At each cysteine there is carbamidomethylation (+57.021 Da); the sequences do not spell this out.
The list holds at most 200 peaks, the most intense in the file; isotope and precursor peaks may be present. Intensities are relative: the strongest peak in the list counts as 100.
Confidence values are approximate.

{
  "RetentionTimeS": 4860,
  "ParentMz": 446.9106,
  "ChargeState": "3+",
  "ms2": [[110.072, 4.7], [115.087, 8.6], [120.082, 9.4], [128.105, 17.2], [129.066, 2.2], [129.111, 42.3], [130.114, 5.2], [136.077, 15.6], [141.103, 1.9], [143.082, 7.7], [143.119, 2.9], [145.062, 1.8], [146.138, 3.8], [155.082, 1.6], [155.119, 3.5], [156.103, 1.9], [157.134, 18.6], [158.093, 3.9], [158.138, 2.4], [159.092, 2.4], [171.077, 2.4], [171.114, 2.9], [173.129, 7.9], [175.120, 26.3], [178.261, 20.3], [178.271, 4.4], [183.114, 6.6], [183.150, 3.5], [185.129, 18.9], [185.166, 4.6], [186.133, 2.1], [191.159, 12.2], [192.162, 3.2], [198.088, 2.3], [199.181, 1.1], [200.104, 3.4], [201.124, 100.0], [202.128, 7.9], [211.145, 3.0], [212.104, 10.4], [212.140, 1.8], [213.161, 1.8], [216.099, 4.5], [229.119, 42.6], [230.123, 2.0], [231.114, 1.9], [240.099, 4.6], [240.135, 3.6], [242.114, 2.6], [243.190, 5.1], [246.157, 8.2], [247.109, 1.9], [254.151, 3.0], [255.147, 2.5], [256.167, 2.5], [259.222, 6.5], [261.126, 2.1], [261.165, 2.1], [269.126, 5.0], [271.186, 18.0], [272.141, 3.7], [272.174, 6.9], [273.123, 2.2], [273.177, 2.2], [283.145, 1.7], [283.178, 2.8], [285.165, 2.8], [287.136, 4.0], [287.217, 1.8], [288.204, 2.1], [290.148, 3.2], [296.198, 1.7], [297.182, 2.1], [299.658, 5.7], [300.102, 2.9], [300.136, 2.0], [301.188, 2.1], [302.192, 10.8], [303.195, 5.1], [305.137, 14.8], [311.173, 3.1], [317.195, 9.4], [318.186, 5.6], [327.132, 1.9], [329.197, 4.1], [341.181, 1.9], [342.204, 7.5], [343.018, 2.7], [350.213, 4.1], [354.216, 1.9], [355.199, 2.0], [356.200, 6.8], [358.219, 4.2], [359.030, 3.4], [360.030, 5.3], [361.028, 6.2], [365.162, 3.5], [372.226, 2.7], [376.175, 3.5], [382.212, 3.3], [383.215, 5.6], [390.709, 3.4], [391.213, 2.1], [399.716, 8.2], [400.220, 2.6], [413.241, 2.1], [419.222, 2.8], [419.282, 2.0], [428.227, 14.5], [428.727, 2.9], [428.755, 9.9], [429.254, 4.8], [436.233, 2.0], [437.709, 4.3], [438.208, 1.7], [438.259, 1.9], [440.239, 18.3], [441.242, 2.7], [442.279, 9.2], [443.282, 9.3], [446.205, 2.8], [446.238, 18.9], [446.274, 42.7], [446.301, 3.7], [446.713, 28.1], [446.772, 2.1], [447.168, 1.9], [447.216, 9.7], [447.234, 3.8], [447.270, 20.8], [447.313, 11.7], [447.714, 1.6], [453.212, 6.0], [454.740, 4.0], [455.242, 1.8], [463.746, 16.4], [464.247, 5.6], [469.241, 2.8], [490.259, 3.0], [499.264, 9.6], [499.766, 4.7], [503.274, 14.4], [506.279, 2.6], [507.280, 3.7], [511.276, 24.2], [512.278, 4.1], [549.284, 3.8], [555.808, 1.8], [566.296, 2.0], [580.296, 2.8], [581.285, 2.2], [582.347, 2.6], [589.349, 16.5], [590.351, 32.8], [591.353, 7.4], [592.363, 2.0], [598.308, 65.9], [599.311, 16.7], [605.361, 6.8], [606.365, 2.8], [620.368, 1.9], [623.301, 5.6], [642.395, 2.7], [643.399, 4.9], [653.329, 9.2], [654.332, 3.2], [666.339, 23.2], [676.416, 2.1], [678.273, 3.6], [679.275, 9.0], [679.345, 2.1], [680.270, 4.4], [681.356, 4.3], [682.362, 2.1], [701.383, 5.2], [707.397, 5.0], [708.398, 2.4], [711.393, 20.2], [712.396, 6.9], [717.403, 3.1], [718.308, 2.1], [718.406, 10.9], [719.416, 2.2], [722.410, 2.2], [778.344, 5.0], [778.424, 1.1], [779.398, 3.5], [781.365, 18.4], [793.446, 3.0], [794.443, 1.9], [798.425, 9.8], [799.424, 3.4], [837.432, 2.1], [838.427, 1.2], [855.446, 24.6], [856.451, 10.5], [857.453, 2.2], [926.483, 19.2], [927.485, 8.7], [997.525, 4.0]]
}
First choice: DLLAAGSLSAGHAR 0.99
Monoisotopic mass: 1337.7052 Da
Share of listed intensity explained: 43%
Backbone bonds with an ion: 12 of 13
Source protein: Chromosome partitioning protein B (parB, Q2K2S4)
Position in protein: 181-194
Residues whose order the peaks leave open: D1-L2
Interpreted peaks:
- a2+, 201.12
- y6+, 598.31
- b2+, 229.12
- y1+, 175.12
- y9+, 855.45
- y5+, 511.28
- y7+, 711.39
- y10+, 926.48
- int LA, 185.13
- int LA-CO, 157.13
- y4+, 440.24
- y6+ M+1, 599.31
- y10++, 463.75
- y9++, 428.23
- y9+ M+1, 856.45
- y8+, 798.43
- y11++, 499.26
- y10+ M+1, 927.49
- int AA-CO, 115.09
- y2+, 246.16
- y8++, 399.72
- a2+ M+1, 202.13
- int AA, 143.08
- b3+, 342.20
- y7+ M+1, 712.40
- y7++, 356.20
- y6++, 299.66
- y3+, 383.22
- y10++ M+1, 464.25
- imm. H, 110.07
- y11++ M+1, 499.77
- int AGS, 216.10
- y5+ M+1, 512.28
- y10-H2O++, 454.74
- int AAGS, 287.14
- y11+, 997.53
- y1-NH3+, 158.09
- int AAG, 200.10
- y8-H2O++, 390.71
- y8+ M+1, 799.42
- y11-H2O++, 490.26
- y9++ M+1, 428.73
- y9-H2O++, 419.22
- y6-H2O+, 580.30
- y4+ M+1, 441.24
- y8++ M+1, 400.22
- int LAA, 256.17
- int LA-CO M+1, 158.14
- int AGS-H2O, 198.09
- y6-NH3+, 581.29
- int AG, 129.07
- y9+ M+2, 857.45
- int LA M+1, 186.13
- y9-H2O+, 837.43
- b4+, 413.24
- y8-H2O++ M+1, 391.21
- b2+ M+1, 230.12
- y12++, 555.81
- int GS, 145.06
- y10-H2O++ M+1, 455.24
Probable co-eluting peptide: LDYWAAR/2 at m/z 447.73, with y3+ 317.20, y4+ 503.27, y5+ 666.34, y6+ 781.37

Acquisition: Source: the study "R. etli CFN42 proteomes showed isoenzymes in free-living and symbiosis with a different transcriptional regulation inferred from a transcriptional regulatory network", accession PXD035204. The sample material stems from Rhizobium etli CFN 42. Experimental condition: strain: CFN42; material: bacteroids from root nodules; setting: symbiosis with Phaseolus vulgaris; time: 18 days post-inoculation. Protein digestion was performed with trypsin. Measured on LTQ (HCD).